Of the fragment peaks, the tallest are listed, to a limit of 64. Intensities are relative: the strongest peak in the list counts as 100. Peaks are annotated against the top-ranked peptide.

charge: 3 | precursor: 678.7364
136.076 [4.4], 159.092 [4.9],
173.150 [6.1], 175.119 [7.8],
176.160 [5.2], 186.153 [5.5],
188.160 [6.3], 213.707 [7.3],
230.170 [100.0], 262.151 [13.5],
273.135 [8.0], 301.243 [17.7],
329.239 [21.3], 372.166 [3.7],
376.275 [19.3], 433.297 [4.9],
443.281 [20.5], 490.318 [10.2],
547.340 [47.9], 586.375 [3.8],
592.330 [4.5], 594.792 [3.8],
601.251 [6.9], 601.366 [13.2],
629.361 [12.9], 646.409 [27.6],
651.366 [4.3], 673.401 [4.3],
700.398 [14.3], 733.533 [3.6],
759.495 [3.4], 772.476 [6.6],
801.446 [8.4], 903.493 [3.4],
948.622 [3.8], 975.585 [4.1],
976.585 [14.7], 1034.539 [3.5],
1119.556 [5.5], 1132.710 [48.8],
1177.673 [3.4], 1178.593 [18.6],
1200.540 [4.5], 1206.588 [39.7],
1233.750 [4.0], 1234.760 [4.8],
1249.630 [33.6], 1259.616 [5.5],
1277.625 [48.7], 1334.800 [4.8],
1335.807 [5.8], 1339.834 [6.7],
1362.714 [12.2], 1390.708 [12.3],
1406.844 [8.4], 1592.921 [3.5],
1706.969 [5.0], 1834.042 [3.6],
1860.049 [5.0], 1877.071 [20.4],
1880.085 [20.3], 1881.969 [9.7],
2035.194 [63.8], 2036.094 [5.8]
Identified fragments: 159.09 is imm. W, 230.17 is cleaved tag, 301.24 is a(1), 329.24 is b(1), 372.17 is int. NWA, 376.28 is y(1), 443.28 is b(2), 601.37 is a(3), 629.36 is b(3), 700.40 is b(4), 733.53 is y(2), 801.45 is b(5), 948.62 is y(4), 1132.71 is y(6), 1233.75 is y(7), 1234.76 is y(7)+i, 1334.80 is y(8), 1335.81 is y(8)+i
Possible sequences:
1. [TMT6plex]-VNWATTPSSQK[TMT6plex]K[TMT6plex] (0.99)
Elemental formula: C83[13C]12H155N20[15N]3O25; Theoretical neutral mass: 2033.1878 Da; Mass error: -0.2 ppm; Explained intensity: 36%; Backbone bonds with an ion: 9 of 11

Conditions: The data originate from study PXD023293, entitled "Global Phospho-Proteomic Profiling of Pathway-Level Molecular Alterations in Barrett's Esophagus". The sample originates from Homo sapiens. Experimental condition: material: esophageal biopsy; multiplexed: Barrett's esophagus, paired adjacent normal and non-Barrett's control biopsies. Peptides were generated by digestion with trypsin. Note that the instrument was Q Exactive HF-X. Multiply charged fragments may be listed at their singly charged m/z, since the data were charge-deconvoluted.